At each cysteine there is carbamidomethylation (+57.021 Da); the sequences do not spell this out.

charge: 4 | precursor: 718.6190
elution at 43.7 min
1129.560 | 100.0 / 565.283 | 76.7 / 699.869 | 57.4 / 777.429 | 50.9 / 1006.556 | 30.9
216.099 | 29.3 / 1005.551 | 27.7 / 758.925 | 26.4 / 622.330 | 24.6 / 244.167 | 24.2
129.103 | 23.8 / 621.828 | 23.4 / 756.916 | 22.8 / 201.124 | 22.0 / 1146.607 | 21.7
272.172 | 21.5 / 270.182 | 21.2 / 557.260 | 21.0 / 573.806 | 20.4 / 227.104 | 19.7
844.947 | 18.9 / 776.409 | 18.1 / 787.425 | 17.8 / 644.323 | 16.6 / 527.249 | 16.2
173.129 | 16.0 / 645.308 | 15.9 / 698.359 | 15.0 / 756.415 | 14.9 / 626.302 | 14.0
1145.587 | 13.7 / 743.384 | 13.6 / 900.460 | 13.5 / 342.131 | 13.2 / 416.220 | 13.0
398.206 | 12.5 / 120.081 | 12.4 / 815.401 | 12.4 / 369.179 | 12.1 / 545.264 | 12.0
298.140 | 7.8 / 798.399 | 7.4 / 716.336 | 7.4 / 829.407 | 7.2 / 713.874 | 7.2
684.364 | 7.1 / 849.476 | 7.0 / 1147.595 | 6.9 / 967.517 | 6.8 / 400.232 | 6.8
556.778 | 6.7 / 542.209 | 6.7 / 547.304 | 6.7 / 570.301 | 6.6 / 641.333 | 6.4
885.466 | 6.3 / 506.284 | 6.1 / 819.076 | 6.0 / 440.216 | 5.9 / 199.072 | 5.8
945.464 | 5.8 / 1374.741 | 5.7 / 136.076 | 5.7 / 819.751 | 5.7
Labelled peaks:
ion	m/z
Imm-F	120.08
a2	173.13
b2	201.12
internal NT	216.10
internal LGV	270.18
y2	272.17
b3-NH3	298.14
b4-H2O	398.21
y3	400.23
b4	416.22
b5-H2O	527.25
b5	545.26
y4	547.30
y9-NH3 2+	556.78
y9 2+	565.28
y10 2+	621.83
y10 2+ isotope	622.33
b6	644.32
y5	684.36
y12 2+	699.87
prec-H2O 4+	713.87
y13 2+	756.42
y13 2+ isotope	756.92
y6	798.40
y21 3+	819.08
y7	945.46
y9	1129.56
Top candidate: LSNTEVSKEDQQLGVIPSFNHFQPR selected as M+1
Match confidence: high
PTMs: none
Molecular formula: C126H196N36O41
Backbone bonds with an ion: 14 of 24
Protein match: Chondroitin sulfate synthase 3 (CHSY3, Q70JA7)
Location: 434-458
Order not shown by the fragments: L1-S2, N3-T4, S7-Q12, G14-V15, P17-S18, P24-R25

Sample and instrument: The sample originates from Homo sapiens. Digestion: trypsin. Fragmentation by HCD.